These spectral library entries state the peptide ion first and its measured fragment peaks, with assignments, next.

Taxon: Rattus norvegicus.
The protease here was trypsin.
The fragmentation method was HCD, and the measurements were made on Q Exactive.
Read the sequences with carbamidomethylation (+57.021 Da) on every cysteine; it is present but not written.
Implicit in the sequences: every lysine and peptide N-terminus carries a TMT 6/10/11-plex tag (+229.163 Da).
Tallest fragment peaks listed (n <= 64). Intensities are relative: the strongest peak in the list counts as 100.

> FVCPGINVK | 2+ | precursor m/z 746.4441
	110.072  12
	113.270  3
	120.081  7 (Imm-F)
	155.117  3
	158.092  5
	173.150  5
	175.119  6
	186.153  3
	188.159  6
	230.170  100 (intact tag)
	238.268  6
	274.103  20
	276.166  15
	301.207  3
	349.243  19 (a1)
	376.254  3
	376.276  43 (y1)
	377.239  45 (b1)
	382.210  4 (internal-PGIN)
	387.187  11
	400.232  4
	400.274  6
	400.482  5
	400.500  5
	400.534  19
	400.563  12
	400.587  9
	400.607  7
	400.783  5
	400.842  3
	448.312  15 (a2)
	473.326  4
	475.343  18 (y2)
	476.306  26 (b2)
	481.278  4 (internal-PGINV)
	490.317  4
	514.361  4
	545.329  4
	550.275  4
	589.385  18 (y3)
	608.342  13 (a3)
	636.336  30 (b3)
	722.190  3
	737.931  4 (precursor-NH3^2+)
	742.334  3
	750.432  7
	756.372  3
	759.491  6 (y5)
	790.408  14 (b5)
	831.473  4
	838.325  3
	856.544  51 (y6)
	903.487  5 (b6)
	1016.579  20 (y7)
	1017.532  7 (b7)
	1115.635  11 (y8)
	1116.611  4 (b8)
	1268.408  4
	1309.833  3
	1333.751  4
	1334.753  12
	1335.739  11
	1336.749  12
	1337.755  15
Assignment confidence: 0.99

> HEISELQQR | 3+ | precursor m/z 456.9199
	101.071  5 (Imm-Q)
	102.055  45 (Imm-E)
	110.072  3 (Imm-H)
	112.087  4 (Imm-R-NH3)
	115.087  3
	116.071  3
	158.092  9 (y1-NH3)
	170.121  18
	173.150  6
	175.119  33 (y1)
	175.156  3
	176.160  5
	184.118  16 (b1^2+)
	189.087  8 (internal-SE-CO)
	197.128  12
	199.071  4 (internal-SE-H2O)
	215.139  6
	217.082  14 (internal-SE)
	225.123  3
	230.170  34 (intact tag)
	234.642  15
	240.098  5
	242.150  6 (internal-LQ)
	248.639  28 (b2^2+)
	268.140  4
	269.124  5
	282.178  20
	286.151  15 (y2-NH3)
	288.203  11
	291.184  39
	303.177  15 (y2)
	305.181  8 (b3^2+)
	312.155  3 (internal-EIS-H2O)
	330.166  5 (internal-EIS)
	339.234  19 (a1)
	339.692  17 (b4-H2O^2+)
	348.697  9 (b4^2+)
	367.229  94 (b1)
	380.156  5
	396.199  7
	397.182  6
	404.214  4 (b5-H2O^2+)
	413.223  6 (b5^2+)
	414.209  11 (y3-NH3)
	431.236  31 (y3)
	452.281  3
	468.277  15 (a2)
	496.271  100 (b2)
	527.293  4 (y4-NH3)
	544.320  41 (y4)
	581.361  3 (a3)
	609.355  11 (b3)
	625.303  8
	655.351  9 (y5-H2O)
	673.362  20 (y5)
	678.376  7 (b4-H2O)
	696.387  8 (b4)
	742.382  6 (y6-H2O)
	743.369  4 (y6-NH3)
	760.394  66 (y6)
	797.435  4 (a5)
	807.419  3 (b5-H2O)
	825.430  10 (b5)
	873.478  4 (y7)
Assignment confidence: 0.99